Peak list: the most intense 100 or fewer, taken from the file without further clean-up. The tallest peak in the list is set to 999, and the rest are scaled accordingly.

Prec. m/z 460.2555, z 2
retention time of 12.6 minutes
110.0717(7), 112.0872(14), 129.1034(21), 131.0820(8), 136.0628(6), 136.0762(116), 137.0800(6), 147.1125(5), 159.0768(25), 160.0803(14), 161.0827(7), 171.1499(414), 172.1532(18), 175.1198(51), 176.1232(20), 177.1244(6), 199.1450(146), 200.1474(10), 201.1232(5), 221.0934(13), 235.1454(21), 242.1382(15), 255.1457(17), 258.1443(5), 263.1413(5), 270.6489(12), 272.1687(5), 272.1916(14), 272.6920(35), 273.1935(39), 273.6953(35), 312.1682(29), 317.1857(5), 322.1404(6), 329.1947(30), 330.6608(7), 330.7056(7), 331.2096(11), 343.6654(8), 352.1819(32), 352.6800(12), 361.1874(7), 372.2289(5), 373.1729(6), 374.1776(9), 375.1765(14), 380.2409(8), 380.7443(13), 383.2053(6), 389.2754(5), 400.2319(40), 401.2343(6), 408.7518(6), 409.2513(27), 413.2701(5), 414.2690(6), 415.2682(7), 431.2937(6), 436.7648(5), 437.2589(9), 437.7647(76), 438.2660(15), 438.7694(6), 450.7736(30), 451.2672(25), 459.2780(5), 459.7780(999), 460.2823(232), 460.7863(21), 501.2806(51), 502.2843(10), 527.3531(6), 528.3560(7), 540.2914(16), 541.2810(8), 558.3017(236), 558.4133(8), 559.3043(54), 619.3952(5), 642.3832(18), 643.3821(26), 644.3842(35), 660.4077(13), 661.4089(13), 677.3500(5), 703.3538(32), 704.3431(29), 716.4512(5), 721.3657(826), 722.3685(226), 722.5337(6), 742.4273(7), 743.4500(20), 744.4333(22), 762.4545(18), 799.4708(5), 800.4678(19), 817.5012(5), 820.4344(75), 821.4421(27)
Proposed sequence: VVYGTAGPR
Confidence: 0.99
Competing matches: none in contention
Elemental formula: C41H66N12O12 | Mass error: +4.5 ppm | Bonds covered: 7 of 8 | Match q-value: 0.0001 | Source protein: DNA mismatch repair protein MutS (mutS, A0A1M6BMV7) | Residues the ladder does not order: G7-P8
Fragment ions: 112.0872 imm R-NH3, 131.0820 GT-CO internal, 136.0762 imm Y, 137.0800 imm Y isotope, 159.0768 GT internal, 171.1499 a2+, 172.1532 a2+ isotope, 175.1198 y1+, 199.1450 b2+, 200.1474 b2+ isotope, 221.0934 YG internal, 235.1454 VY-CO internal, 242.1382 y5-H2O++, 255.1457 y2-NH3+, 263.1413 VY internal, 270.6489 y6-H2O++, 312.1682 y3-NH3+, 322.1404 YGT internal, 329.1947 y3+, 352.1819 y7-H2O++, 352.6800 y7-H2O++ isotope, 361.1874 y7++, 383.2053 y4-NH3+, 400.2319 y4+, 401.2343 y4+ isotope, 501.2806 y5+, 502.2843 y5+ isotope, 540.2914 y6-H2O+, 541.2810 y6-NH3+, 558.3017 y6+, 559.3043 y6+ isotope, 703.3538 y7-H2O+, 704.3431 y7-NH3+, 721.3657 y7+, 722.3685 y7+ isotope, 820.4344 y8+, 821.4421 y8+ isotope

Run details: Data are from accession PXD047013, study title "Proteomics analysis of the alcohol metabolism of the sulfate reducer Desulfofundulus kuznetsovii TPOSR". Material from Desulfofundulus sp. TPOSR was analysed. Conditions of this sample: strain: TPOSR (DSM 110707); genome: GCF_011393055.1; material: cells; treatment: lactate (20 mM) as electron donor; time: mid-exponential phase. Digestion was done with trypsin. Acquisition details: instrument Orbitrap Exploris 480, fragmentation HCD.